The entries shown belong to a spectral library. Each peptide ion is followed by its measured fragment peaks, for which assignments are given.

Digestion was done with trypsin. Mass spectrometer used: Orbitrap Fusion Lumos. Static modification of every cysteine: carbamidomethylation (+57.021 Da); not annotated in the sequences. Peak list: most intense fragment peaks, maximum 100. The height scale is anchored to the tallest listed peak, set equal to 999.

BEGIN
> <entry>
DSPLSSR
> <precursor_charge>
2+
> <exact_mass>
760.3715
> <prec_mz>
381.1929
│ MZ │ Relative │ assignment │
│ 110.071 │ 17 │  │
│ 112.086 │ 10 │ immonium R-NH3 │
│ 115.050 │ 45 │  │
│ 115.086 │ 15 │  │
│ 116.070 │ 11 │  │
│ 129.065 │ 16 │  │
│ 129.102 │ 14 │  │
│ 130.050 │ 148 │  │
│ 139.050 │ 20 │  │
│ 157.060 │ 57 │  │
│ 157.097 │ 17 │ internal SP-CO │
│ 158.092 │ 31 │ y1-NH3 │
│ 167.081 │ 30 │ internal SP-H2O │
│ 175.071 │ 373 │ a2 │
│ 175.119 │ 132 │ y1 │
│ 183.149 │ 301 │ internal PL-CO │
│ 185.055 │ 23 │ b2-H2O │
│ 185.092 │ 14 │ internal SP │
│ 195.076 │ 21 │  │
│ 203.066 │ 63 │ b2 │
│ 211.144 │ 91 │ internal PL │
│ 227.114 │ 10 │  │
│ 245.123 │ 39 │ y2-NH3 │
│ 254.113 │ 76 │  │
│ 262.151 │ 49 │ y2 │
│ 271.157 │ 33 │ y5-H2O 2+ │
│ 282.108 │ 42 │ b3-H2O │
│ 298.175 │ 24 │ internal SPL │
│ 314.146 │ 25 │  │
│ 331.171 │ 21 │ y3-H2O │
│ 332.156 │ 59 │ y3-NH3 │
│ 349.182 │ 778 │ y3 │
│ 367.200 │ 11 │  │
│ 444.257 │ 40 │ y4-H2O │
│ 445.240 │ 24 │ y4-NH3 │
│ 462.266 │ 779 │ y4 │
│ 541.307 │ 23 │ y5-H2O │
│ 542.294 │ 41 │ y5-NH3 │
│ 559.318 │ 999 │ y5 │
END
Estimated probability: 0.98

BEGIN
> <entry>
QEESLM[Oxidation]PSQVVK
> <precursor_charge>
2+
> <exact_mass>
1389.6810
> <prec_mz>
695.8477
│ MZ │ Relative │ assignment │
│ 101.070 │ 64 │ a1 │
│ 101.180 │ 11 │  │
│ 102.054 │ 47 │ immonium E │
│ 104.571 │ 13 │  │
│ 110.071 │ 25 │  │
│ 123.312 │ 13 │  │
│ 129.065 │ 26 │  │
│ 129.102 │ 78 │ y1-H2O │
│ 130.086 │ 68 │ y1-NH3 │
│ 136.127 │ 15 │  │
│ 141.532 │ 15 │  │
│ 147.112 │ 176 │ y1 │
│ 167.081 │ 35 │ internal PS-H2O │
│ 171.076 │ 24 │  │
│ 173.127 │ 17 │  │
│ 180.101 │ 37 │  │
│ 185.092 │ 20 │ internal PS │
│ 195.076 │ 71 │  │
│ 199.071 │ 69 │ internal ES-H2O │
│ 212.102 │ 58 │  │
│ 213.086 │ 71 │  │
│ 217.081 │ 34 │ internal ES │
│ 230.113 │ 127 │ a2 │
│ 240.098 │ 132 │ b2-H2O │
│ 241.081 │ 243 │ b2-NH3 │
│ 242.981 │ 18 │  │
│ 246.180 │ 125 │ y2 │
│ 258.109 │ 118 │ b2 │
│ 261.128 │ 26 │ internal LM[Oxidation] │
│ 285.840 │ 16 │  │
│ 295.140 │ 93 │ internal PSQ-H2O │
│ 313.152 │ 135 │ internal PSQ │
│ 315.167 │ 27 │ internal SQV │
│ 345.250 │ 49 │ y3 │
│ 352.113 │ 56 │  │
│ 369.142 │ 78 │ b3-H2O │
│ 370.123 │ 96 │ b3-NH3 │
│ 376.063 │ 20 │  │
│ 384.224 │ 58 │  │
│ 387.150 │ 61 │ b3 │
│ 402.717 │ 42 │ y7 2+ │
│ 412.217 │ 223 │ internal PSQV │
│ 421.136 │ 47 │  │
│ 438.163 │ 23 │  │
│ 439.145 │ 280 │  │
│ 456.172 │ 69 │ b4-H2O │
│ 456.283 │ 24 │ y4-NH3 │
│ 457.155 │ 128 │ b4-NH3 │
│ 473.306 │ 36 │ y4 │
│ 495.257 │ 20 │  │
│ 511.288 │ 117 │ internal PSQVV │
│ 524.232 │ 58 │  │
│ 551.246 │ 26 │  │
│ 552.228 │ 147 │  │
│ 553.219 │ 22 │  │
│ 559.262 │ 56 │  │
│ 560.339 │ 62 │ y5 │
│ 569.256 │ 52 │ b5-H2O │
│ 570.233 │ 26 │ b5-NH3 │
│ 646.347 │ 25 │  │
│ 652.291 │ 61 │  │
│ 655.834 │ 29 │  │
│ 657.393 │ 999 │ y6 │
│ 678.334 │ 24 │  │
│ 716.288 │ 165 │ b6-H2O │
│ 740.428 │ 211 │ y7-CH4SO │
│ 804.428 │ 263 │ y7 │
│ 853.508 │ 56 │ y8-CH4SO │
│ 917.514 │ 60 │ y8 │
│ 940.541 │ 155 │ y9-CH4SO │
│ 964.439 │ 33 │  │
│ 1004.541 │ 134 │ y9 │
│ 1028.442 │ 71 │ b9-H2O │
│ 1063.492 │ 26 │  │
│ 1069.580 │ 176 │ y10-CH4SO │
│ 1127.501 │ 69 │ b10-H2O │
│ 1133.579 │ 71 │ y10 │
│ 1134.600 │ 36 │  │
│ 1308.676 │ 333 │  │
│ 1372.669 │ 257 │  │
END
Estimated probability: 0.99

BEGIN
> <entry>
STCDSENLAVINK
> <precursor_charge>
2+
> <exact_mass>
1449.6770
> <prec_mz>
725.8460
│ MZ │ Relative │ assignment │
│ 116.071 │ 256 │  │
│ 119.081 │ 42 │  │
│ 129.102 │ 308 │ y1-H2O │
│ 130.086 │ 92 │ y1-NH3 │
│ 133.043 │ 619 │ immonium C(cam) │
│ 143.081 │ 232 │  │
│ 147.113 │ 228 │ y1 │
│ 153.065 │ 31 │  │
│ 157.061 │ 26 │  │
│ 161.092 │ 304 │ a2 │
│ 171.076 │ 104 │ b2-H2O │
│ 171.113 │ 38 │ internal AV │
│ 185.055 │ 86 │  │
│ 185.130 │ 27 │ internal LA │
│ 185.164 │ 57 │ internal VI-CO │
│ 188.103 │ 49 │  │
│ 189.086 │ 297 │ b2 │
│ 200.139 │ 31 │ internal NL-CO │
│ 209.092 │ 69 │  │
│ 213.158 │ 51 │ internal VI │
│ 226.118 │ 130 │  │
│ 227.047 │ 26 │  │
│ 228.133 │ 152 │ internal NL │
│ 230.059 │ 123 │  │
│ 240.098 │ 55 │  │
│ 243.145 │ 74 │ y2-H2O │
│ 244.129 │ 175 │ y2-NH3 │
│ 248.069 │ 51 │ internal CD-CO │
│ 261.155 │ 999 │ y2 │
│ 276.064 │ 390 │ internal CD │
│ 284.196 │ 61 │ internal LAV │
│ 299.171 │ 81 │ internal NLA │
│ 301.186 │ 71 │  │
│ 331.105 │ 208 │ b3-H2O │
│ 339.205 │ 31 │  │
│ 345.085 │ 54 │ internal CDS-H2O │
│ 349.117 │ 36 │ b3 │
│ 357.215 │ 53 │ y3-NH3 │
│ 363.097 │ 121 │ internal CDS │
│ 373.131 │ 37 │  │
│ 374.239 │ 940 │ y3 │
│ 377.112 │ 69 │ internal TCD │
│ 387.099 │ 30 │  │
│ 398.240 │ 93 │ internal NLAV │
│ 410.204 │ 30 │  │
│ 416.215 │ 30 │  │
│ 444.208 │ 43 │ internal SENL │
│ 446.143 │ 86 │  │
│ 464.143 │ 61 │ b4 │
│ 473.307 │ 520 │ y4 │
│ 474.125 │ 42 │  │
│ 480.211 │ 31 │  │
│ 492.140 │ 31 │ internal CDSE │
│ 497.235 │ 37 │  │
│ 515.160 │ 36 │  │
│ 515.245 │ 83 │  │
│ 527.278 │ 34 │  │
│ 541.222 │ 28 │  │
│ 544.342 │ 519 │ y5 │
│ 551.173 │ 36 │ b5 │
│ 559.234 │ 87 │  │
│ 571.146 │ 31 │  │
│ 588.163 │ 30 │  │
│ 589.153 │ 29 │  │
│ 597.290 │ 29 │  │
│ 606.180 │ 41 │  │
│ 613.253 │ 56 │  │
│ 614.306 │ 85 │  │
│ 630.271 │ 68 │  │
│ 631.260 │ 28 │  │
│ 657.426 │ 177 │ y6 │
│ 662.210 │ 32 │ b6-H2O │
│ 680.217 │ 46 │ b6 │
│ 691.263 │ 30 │  │
│ 702.236 │ 63 │  │
│ 711.316 │ 31 │  │
│ 712.316 │ 38 │  │
│ 719.259 │ 67 │  │
│ 729.334 │ 80 │  │
│ 754.460 │ 35 │  │
│ 758.245 │ 32 │  │
│ 771.470 │ 279 │ y7 │
│ 773.277 │ 51 │  │
│ 776.252 │ 36 │ b7-H2O │
│ 777.225 │ 36 │  │
│ 790.302 │ 115 │  │
│ 854.299 │ 42 │  │
│ 871.337 │ 62 │  │
│ 872.329 │ 142 │  │
│ 889.356 │ 48 │  │
│ 890.327 │ 35 │  │
│ 900.513 │ 202 │ y8 │
│ 907.335 │ 97 │ b8 │
│ 942.349 │ 38 │  │
│ 970.528 │ 42 │  │
│ 978.383 │ 30 │ b9 │
│ 987.540 │ 456 │ y9 │
│ 1085.535 │ 49 │ y10-NH3 │
│ 1102.565 │ 382 │ y10 │
│ 1262.606 │ 122 │ y11 │
END
Estimated probability: 0.99

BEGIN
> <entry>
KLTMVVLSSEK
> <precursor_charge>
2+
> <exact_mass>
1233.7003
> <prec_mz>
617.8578
│ MZ │ Relative │ assignment │
│ 101.106 │ 61 │ a1 │
│ 102.054 │ 23 │ immonium E │
│ 110.070 │ 18 │  │
│ 127.086 │ 32 │  │
│ 129.102 │ 990 │ y1-H2O │
│ 130.086 │ 65 │ y1-NH3 │
│ 136.075 │ 16 │  │
│ 147.113 │ 146 │ y1 │
│ 155.080 │ 37 │  │
│ 157.096 │ 19 │  │
│ 157.132 │ 17 │  │
│ 171.112 │ 36 │  │
│ 175.118 │ 56 │  │
│ 181.097 │ 92 │  │
│ 185.091 │ 20 │  │
│ 185.127 │ 25 │  │
│ 186.085 │ 24 │  │
│ 197.165 │ 139 │  │
│ 199.106 │ 41 │  │
│ 204.133 │ 58 │  │
│ 205.099 │ 36 │  │
│ 214.190 │ 45 │ a2 │
│ 215.138 │ 23 │  │
│ 224.175 │ 88 │ b2-H2O │
│ 225.158 │ 55 │ b2-NH3 │
│ 228.135 │ 15 │  │
│ 231.115 │ 18 │  │
│ 233.096 │ 62 │  │
│ 238.117 │ 72 │  │
│ 240.096 │ 22 │  │
│ 240.133 │ 26 │  │
│ 242.186 │ 165 │ b2 │
│ 256.128 │ 32 │  │
│ 258.144 │ 55 │ y2-H2O │
│ 272.175 │ 57 │  │
│ 276.156 │ 48 │ y2 │
│ 282.142 │ 87 │  │
│ 295.139 │ 79 │  │
│ 319.160 │ 168 │  │
│ 321.155 │ 40 │  │
│ 328.168 │ 27 │ internal LTM-H2O │
│ 332.165 │ 103 │ internal TMV │
│ 339.165 │ 56 │  │
│ 346.178 │ 37 │ internal LTM │
│ 363.187 │ 104 │ y3 │
│ 366.176 │ 43 │  │
│ 373.220 │ 180 │  │
│ 375.679 │ 57 │  │
│ 378.178 │ 27 │  │
│ 396.189 │ 27 │  │
│ 431.235 │ 123 │ internal TMVV │
│ 432.183 │ 84 │  │
│ 442.239 │ 55 │  │
│ 445.247 │ 47 │ internal LTMV │
│ 449.214 │ 104 │  │
│ 450.219 │ 253 │ y4 │
│ 457.242 │ 28 │  │
│ 467.224 │ 113 │  │
│ 474.273 │ 24 │ b4 │
│ 476.273 │ 34 │  │
│ 485.235 │ 23 │  │
│ 494.238 │ 27 │  │
│ 525.255 │ 60 │  │
│ 540.214 │ 31 │  │
│ 544.316 │ 59 │  │
│ 545.345 │ 29 │ a5 │
│ 550.797 │ 26 │  │
│ 555.326 │ 53 │ b5-H2O │
│ 559.798 │ 19 │  │
│ 563.303 │ 240 │ y5 │
│ 573.340 │ 48 │ b5 │
│ 583.320 │ 41 │  │
│ 600.332 │ 27 │  │
│ 601.300 │ 36 │  │
│ 609.841 │ 35 │  │
│ 634.364 │ 23 │  │
│ 652.377 │ 927 │  │
│ 662.371 │ 305 │ y6 │
│ 670.385 │ 44 │  │
│ 672.409 │ 77 │ b6 │
│ 712.606 │ 20 │  │
│ 735.408 │ 22 │  │
│ 750.351 │ 441 │  │
│ 753.424 │ 168 │  │
│ 761.439 │ 244 │ y7 │
│ 785.499 │ 28 │ b7 │
│ 818.448 │ 29 │  │
│ 833.387 │ 24 │  │
│ 851.403 │ 89 │  │
│ 852.417 │ 36 │  │
│ 854.473 │ 114 │  │
│ 892.476 │ 258 │ y8 │
│ 952.454 │ 44 │  │
│ 975.520 │ 72 │ y9-H2O │
│ 993.527 │ 999 │ y9 │
│ 1070.588 │ 22 │ b10-H2O │
│ 1088.602 │ 74 │ b10 │
│ 1106.610 │ 398 │ y10 │
│ 1116.582 │ 30 │  │
│ 1216.695 │ 211 │  │
END
Estimated probability: 0.99